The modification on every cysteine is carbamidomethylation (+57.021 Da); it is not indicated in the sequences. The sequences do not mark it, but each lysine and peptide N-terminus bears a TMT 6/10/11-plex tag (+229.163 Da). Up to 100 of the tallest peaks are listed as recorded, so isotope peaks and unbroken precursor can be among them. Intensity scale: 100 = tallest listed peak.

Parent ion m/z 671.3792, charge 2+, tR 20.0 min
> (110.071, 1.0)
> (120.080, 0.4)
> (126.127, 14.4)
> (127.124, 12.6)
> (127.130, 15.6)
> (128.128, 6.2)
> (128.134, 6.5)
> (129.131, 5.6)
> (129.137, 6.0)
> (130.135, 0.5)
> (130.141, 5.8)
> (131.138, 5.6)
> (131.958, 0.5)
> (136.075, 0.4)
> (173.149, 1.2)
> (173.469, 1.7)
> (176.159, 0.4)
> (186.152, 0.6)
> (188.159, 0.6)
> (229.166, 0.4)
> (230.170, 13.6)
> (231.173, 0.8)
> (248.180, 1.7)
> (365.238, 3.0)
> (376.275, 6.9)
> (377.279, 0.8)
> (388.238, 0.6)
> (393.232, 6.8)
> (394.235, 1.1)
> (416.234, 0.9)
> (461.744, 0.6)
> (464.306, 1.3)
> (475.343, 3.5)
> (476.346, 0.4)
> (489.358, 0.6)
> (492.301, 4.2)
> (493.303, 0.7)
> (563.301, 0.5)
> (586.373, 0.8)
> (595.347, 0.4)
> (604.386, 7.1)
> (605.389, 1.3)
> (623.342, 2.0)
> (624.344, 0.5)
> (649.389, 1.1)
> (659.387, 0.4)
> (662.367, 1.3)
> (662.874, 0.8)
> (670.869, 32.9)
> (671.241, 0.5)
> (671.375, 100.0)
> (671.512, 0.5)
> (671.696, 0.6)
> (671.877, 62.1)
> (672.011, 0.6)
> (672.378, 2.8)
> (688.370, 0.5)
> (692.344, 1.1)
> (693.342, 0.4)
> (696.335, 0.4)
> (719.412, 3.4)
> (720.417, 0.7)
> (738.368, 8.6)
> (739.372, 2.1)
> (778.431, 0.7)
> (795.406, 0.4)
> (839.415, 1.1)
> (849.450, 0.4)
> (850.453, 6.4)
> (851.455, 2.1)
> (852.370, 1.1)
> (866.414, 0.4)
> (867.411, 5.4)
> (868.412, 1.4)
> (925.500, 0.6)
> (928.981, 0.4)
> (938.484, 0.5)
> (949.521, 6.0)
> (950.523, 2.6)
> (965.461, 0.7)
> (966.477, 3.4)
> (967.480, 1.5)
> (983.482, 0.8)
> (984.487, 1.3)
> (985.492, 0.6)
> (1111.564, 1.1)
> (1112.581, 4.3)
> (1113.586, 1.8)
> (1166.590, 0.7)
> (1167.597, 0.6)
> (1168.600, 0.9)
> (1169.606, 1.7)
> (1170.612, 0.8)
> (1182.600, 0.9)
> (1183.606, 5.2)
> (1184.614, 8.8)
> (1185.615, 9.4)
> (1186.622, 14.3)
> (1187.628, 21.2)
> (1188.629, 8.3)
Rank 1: YVMDEVK (confident, 99%)
Elemental formula: C55[13C]8H102N10[15N]2O17S | Bond coverage: 6 of 6 | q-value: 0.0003 | Taxon: Chaetomium thermophilum | Measured neutral mass: 1340.744 Da
Peak identities: 376.275 y(1), 475.343 y(2), 604.386 y(3), 719.412 y(4), 850.453 y(5), 949.521 y(6), 393.232 b(1), 492.301 b(2), 623.342 b(3), 738.368 b(4), 867.411 b(5), 966.477 b(6), 586.373 y(3)-H2O, 365.238 a(1), 464.306 a(2), 595.347 a(3), 839.415 a(5), 938.484 a(6), 662.367 parent-H2O++, 671.375 parent++, 136.075 Imm-Y, 230.170 cleaved tag, 126.127 reporter, 127.124 reporter, 127.130 reporter, 128.128 reporter, 128.134 reporter, 129.131 reporter, 129.137 reporter, 130.135 reporter, 130.141 reporter, 131.138 reporter, 231.173 cleaved tag iso1, 377.279 y(1) iso1, 394.235 b(1) iso1, 476.346 y(2) iso1, 493.303 b(2) iso1, 605.389 y(3) iso1, 624.344 b(3) iso1, 662.874 parent-H2O++ iso1, 671.877 parent++ iso1, 672.378 parent++ iso2, 720.417 y(4) iso1, 739.372 b(4) iso1, 851.455 y(5) iso1, 868.412 b(5) iso1, 950.523 y(6) iso1, 967.480 b(6) iso1

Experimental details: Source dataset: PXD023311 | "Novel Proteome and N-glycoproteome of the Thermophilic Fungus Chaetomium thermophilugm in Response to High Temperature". Sample organism: Thermochaetoides thermophila. Enzyme used for proteolysis: trypsin. Fragmentation: HCD; instrument: Q Exactive Plus.